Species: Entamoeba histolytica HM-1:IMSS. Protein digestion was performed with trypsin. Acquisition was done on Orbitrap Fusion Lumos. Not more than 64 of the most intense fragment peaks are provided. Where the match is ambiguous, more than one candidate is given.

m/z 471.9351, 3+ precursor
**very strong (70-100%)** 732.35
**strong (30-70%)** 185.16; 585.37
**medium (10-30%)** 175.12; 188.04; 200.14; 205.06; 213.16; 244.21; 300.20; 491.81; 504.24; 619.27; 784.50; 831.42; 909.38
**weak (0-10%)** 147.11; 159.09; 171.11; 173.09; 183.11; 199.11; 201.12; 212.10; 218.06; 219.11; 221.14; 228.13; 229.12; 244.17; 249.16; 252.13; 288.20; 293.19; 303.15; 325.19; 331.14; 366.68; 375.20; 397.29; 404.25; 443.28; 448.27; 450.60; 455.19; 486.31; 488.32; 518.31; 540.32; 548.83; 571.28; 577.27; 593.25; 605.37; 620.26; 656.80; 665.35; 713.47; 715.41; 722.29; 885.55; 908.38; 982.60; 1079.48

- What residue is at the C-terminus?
  It is arginine (R).

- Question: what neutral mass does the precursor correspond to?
  Applying (m/z − 1.00728) × 3 yields 1412.783 Da.

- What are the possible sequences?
  1. GM[+15.9949]INPTAKPSIIR [99%]

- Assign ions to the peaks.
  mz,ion
585.37,y5
491.81,y9 2+
205.06,b2
175.12,y1
784.50,y7
548.83,y10 2+
982.60,y9
293.19,y5 2+
885.55,y8
713.47,y6
443.28,y8 2+
488.32,y4
450.60,p-CH4SO 3+
605.37,y11 2+
288.20,y2
325.19,int(INP)
540.32,y10-NH3 2+
Likely co-fragmented peptide: LVLDEAER, charge 2, m/z 472.76; its peaks: b2 213.16, y3 375.20, y4 504.24, y5 619.27, y6 732.35, y7 831.42